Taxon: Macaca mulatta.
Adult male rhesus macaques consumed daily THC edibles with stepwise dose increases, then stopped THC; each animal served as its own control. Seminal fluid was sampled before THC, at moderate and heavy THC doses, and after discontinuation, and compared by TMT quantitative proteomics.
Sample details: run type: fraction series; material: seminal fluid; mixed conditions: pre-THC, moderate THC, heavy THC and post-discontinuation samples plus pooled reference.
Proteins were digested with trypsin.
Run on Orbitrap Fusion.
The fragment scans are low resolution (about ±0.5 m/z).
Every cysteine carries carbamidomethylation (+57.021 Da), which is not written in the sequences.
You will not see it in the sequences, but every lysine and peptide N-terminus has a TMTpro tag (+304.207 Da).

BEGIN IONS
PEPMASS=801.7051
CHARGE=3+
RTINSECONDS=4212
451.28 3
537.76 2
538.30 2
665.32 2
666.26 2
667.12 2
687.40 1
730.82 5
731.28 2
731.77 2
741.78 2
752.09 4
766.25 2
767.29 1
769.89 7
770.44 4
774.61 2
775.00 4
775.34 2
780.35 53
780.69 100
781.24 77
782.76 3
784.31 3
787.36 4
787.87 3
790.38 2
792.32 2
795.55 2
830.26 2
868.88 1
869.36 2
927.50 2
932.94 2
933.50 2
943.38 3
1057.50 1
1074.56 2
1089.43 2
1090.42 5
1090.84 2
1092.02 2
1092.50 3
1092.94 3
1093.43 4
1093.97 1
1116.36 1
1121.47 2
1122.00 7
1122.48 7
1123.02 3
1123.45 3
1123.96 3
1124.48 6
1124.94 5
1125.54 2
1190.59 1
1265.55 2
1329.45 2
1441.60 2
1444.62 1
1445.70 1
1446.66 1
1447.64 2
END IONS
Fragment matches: 830.26: y(6) | 943.38: y(7) +L | 537.76: b(6)(2+) | 666.26: b(8)(2+) +PC | 730.82: b(9)(2+) +E | 787.36: b(10)(2+) +L
Match: SREPWNPCELYQGM[+15.9949]CR - 90%
Modified residues: oxidation on M14 | Explained intensity: 5% | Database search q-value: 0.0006 | Organism: Macaca mulatta | Stretches of unproven order: S1-N6, P7-C8, Y11-R16